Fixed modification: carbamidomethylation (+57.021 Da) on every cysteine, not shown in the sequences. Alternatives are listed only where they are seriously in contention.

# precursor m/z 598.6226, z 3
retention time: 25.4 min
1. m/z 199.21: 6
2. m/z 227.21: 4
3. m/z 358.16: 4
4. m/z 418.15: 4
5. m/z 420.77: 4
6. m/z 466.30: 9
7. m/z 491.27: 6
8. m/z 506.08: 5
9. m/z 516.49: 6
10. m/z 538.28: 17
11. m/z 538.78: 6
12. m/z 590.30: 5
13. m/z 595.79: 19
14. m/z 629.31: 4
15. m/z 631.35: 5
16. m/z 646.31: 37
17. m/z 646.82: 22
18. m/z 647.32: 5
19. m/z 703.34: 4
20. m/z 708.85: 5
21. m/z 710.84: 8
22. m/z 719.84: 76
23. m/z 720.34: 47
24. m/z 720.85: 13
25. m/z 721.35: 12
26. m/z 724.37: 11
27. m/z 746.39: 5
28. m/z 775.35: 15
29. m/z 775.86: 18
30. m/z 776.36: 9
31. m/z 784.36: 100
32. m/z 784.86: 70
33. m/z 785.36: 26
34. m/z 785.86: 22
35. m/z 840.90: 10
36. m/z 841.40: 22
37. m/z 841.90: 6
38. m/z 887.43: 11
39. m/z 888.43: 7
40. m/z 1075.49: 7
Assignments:
466.30 y3 +KRY
724.37 y5 +EE
887.43 y6 +Y
1075.49 y8 +TS
538.28 y8 2+
595.79 y9 2+ +D
646.31 y10 2+ +T
719.84 y11 2+ +F
784.36 y12 2+ +E
840.90 y13 2+ +L
227.21 b2 +LL
710.84 y11-H2O 2+
775.35 y12-H2O 2+
199.21 a2
888.43 y6 isotope
Peptide matches: {"LLEFTDTSYEEKRY": "very high, 99%"}
Calculated monoisotopic mass: 1792.8519 Da
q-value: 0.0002
Source protein: Glutathione S-transferase Mu 3 (GSTM3, P21266)
Protein positions: 24-37

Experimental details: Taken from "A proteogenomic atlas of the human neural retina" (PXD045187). The sample is from Homo sapiens. Sample details: material: neural retina; clinical group: healthy (no visual impairment). The digesting enzyme was chymotrypsin. MS/MS acquired on timsTOF Pro 2. The fragment scans are low resolution (about ±0.5 m/z).